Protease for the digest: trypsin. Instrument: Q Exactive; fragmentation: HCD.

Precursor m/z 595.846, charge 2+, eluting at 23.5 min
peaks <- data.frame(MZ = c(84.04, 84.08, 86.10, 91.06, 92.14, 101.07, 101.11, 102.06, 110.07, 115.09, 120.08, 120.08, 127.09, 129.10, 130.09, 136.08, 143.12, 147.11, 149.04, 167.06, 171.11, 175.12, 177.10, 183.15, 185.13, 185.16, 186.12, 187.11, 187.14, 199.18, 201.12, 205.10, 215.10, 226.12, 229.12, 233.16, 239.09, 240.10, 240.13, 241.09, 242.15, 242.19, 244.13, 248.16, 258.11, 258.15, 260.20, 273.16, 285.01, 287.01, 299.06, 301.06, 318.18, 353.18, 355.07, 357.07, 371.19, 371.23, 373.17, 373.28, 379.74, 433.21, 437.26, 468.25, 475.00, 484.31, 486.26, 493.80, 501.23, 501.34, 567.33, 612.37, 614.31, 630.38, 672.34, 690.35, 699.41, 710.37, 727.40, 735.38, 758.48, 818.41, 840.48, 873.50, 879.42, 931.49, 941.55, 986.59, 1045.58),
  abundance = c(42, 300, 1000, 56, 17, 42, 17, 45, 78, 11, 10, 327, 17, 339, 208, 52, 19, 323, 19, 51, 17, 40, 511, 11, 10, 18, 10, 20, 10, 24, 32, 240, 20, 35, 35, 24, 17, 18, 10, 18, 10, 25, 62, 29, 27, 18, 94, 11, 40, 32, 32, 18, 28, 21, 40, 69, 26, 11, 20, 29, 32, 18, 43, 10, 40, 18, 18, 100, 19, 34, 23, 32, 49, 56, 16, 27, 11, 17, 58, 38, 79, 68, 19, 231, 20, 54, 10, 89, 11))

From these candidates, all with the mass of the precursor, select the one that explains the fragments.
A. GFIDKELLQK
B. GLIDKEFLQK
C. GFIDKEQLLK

Pick C, GFIDKEQLLK.

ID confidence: 99%
Ions assigned: 86.10 (imm L/I), 177.10 (a2), 129.10 (y1-H2O), 120.08 (imm F), 147.11 (y1), 84.08 (imm K-NH3), 205.10 (b2), 873.50 (y7), 130.09 (y1-NH3), 493.80 (y8++), 260.20 (y2), 986.59 (y8), 758.48 (y6), 818.41 (b7), 244.13 (int DK), 630.38 (y5), 931.49 (b8), 102.06 (imm E), 437.26 (y7++), 101.07 (imm Q), 84.04 (imm E-H2O), 229.12 (int ID), 501.34 (y4), 379.74 (y6++), 201.12 (int ID-CO), 612.37 (y5-H2O), 373.28 (y3), 318.18 (b3), 690.35 (b6), 258.11 (int EQ), 371.19 (int EQL), 242.19 (y2-H2O), 567.33 (y9++), 353.18 (int EQL-H2O), 373.17 (int DKE), 501.23 (int DKEQ), 258.15 (int KE), 433.21 (b4), 240.10 (int EQ-H2O), 484.31 (y4-NH3), 486.26 (int IDKE), 101.11 (imm K), 672.34 (b6-H2O), 371.23 (y6-NH3++), 240.13 (int KE-H2O), 242.15 (int QL)